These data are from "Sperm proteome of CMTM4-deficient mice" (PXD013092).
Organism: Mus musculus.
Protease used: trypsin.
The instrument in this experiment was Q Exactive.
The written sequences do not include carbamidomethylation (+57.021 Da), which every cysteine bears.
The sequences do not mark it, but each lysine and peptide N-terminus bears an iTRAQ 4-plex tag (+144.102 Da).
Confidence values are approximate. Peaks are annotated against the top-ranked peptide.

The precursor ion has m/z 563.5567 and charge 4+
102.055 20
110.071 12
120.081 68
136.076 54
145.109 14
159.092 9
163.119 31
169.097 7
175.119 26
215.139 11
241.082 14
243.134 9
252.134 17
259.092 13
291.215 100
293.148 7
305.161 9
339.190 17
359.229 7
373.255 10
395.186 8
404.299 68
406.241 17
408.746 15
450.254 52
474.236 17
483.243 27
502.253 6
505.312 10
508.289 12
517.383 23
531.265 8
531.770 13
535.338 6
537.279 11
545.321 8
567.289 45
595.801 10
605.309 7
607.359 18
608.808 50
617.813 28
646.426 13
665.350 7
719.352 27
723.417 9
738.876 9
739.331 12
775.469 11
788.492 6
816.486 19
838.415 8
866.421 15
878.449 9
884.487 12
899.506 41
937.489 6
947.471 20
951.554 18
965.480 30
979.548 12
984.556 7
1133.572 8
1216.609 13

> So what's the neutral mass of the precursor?
Mass (neutral) 2250.198 Da, computed as (m/z − 1.00728) × 4.

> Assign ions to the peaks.
291.215 y1
404.299 y2
517.383 y3
646.426 y4
775.469 y5
531.265 b3
878.449 b6
965.480 b7
483.243 b7++
531.770 b8++
1133.572 b9
567.289 b9++
617.813 b10++
738.876 b12++
947.471 b7-H2O
474.236 b7-H2O++
1216.609 b10-H2O
608.808 b10-H2O++
665.350 b11-H2O++
937.489 a7
169.097 int PA
215.139 int TI
241.082 int EE-H2O
243.134 int IE
259.092 int EE
102.055 immonium E
120.081 immonium F
145.109 intact tag

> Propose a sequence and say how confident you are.
#1 DRDVTFSPATIEEELIK - 99%

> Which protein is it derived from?
Mesencephalic astrocyte-derived neurotrophic factor (Manf, Q9CXI5), residues 43 to 59.

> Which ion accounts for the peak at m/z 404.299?
m/z: 404.299 | Ion: y2 | Description: the last 2 residues (IK), charge 1+